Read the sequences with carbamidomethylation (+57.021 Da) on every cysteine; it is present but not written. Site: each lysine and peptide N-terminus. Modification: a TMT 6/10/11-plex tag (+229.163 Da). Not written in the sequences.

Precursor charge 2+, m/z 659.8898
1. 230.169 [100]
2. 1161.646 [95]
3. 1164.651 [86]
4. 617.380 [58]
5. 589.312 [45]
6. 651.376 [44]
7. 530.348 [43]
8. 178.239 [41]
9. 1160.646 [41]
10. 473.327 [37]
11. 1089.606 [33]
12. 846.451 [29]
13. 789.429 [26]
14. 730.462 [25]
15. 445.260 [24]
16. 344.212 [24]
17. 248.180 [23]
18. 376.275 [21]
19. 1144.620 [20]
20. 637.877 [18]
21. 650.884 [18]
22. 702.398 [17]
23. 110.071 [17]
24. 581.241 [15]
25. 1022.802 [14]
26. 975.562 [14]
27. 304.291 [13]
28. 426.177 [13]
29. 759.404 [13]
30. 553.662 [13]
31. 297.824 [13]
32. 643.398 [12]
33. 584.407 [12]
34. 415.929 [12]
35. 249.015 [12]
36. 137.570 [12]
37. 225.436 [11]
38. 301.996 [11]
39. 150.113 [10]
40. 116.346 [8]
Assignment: NTGSISGPK - secure, 99%
Molecular formula: C51[13C]8H101N13[15N]2O18; Calculated mass: 1317.7658 Da; Intensity explained: 48%; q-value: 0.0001; Observed mass: 1317.765 Da; Order not shown by the fragments: G3-S4
Identified fragments:
1. 230.169 [100] "cleaved tag"
2. 1161.646 [95] "unassigned"
3. 1164.651 [86] "unassigned"
4. 617.380 [58] "y4"
5. 589.312 [45] "b4"
6. 651.376 [44] "p-NH3²⁺"
7. 530.348 [43] "y3"
8. 178.239 [41] "unassigned"
9. 1160.646 [41] "unassigned"
10. 473.327 [37] "y2"
11. 1089.606 [33] "unassigned"
12. 846.451 [29] "b7"
13. 789.429 [26] "b6"
14. 730.462 [25] "y5"
15. 445.260 [24] "b2"
16. 344.212 [24] "b1"
17. 248.180 [23] "unassigned"
18. 376.275 [21] "y1"
19. 1144.620 [20] "unassigned"
20. 637.877 [18] "unassigned"
21. 650.884 [18] "p-H2O²⁺"
22. 702.398 [17] "b5"
23. 110.071 [17] "unassigned"
24. 581.241 [15] "unassigned"
25. 1022.802 [14] "unassigned"
26. 975.562 [14] "y8"
27. 304.291 [13] "unassigned"
28. 426.177 [13] "unassigned"
29. 759.404 [13] "unassigned"
30. 553.662 [13] "unassigned"
31. 297.824 [13] "unassigned"
32. 643.398 [12] "unassigned"
33. 584.407 [12] "unassigned"
34. 415.929 [12] "unassigned"
35. 249.015 [12] "unassigned"
36. 137.570 [12] "unassigned"
37. 225.436 [11] "unassigned"
38. 301.996 [11] "unassigned"
39. 150.113 [10] "unassigned"
40. 116.346 [8] "unassigned"

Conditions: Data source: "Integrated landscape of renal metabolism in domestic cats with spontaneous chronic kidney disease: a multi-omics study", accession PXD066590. The biological material was derived from Felis catus. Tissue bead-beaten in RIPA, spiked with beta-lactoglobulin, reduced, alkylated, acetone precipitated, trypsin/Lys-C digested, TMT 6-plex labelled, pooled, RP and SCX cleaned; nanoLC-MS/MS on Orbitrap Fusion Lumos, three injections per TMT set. Digestion of the proteins employed trypsin. Instrument for these spectra: Orbitrap Fusion Lumos.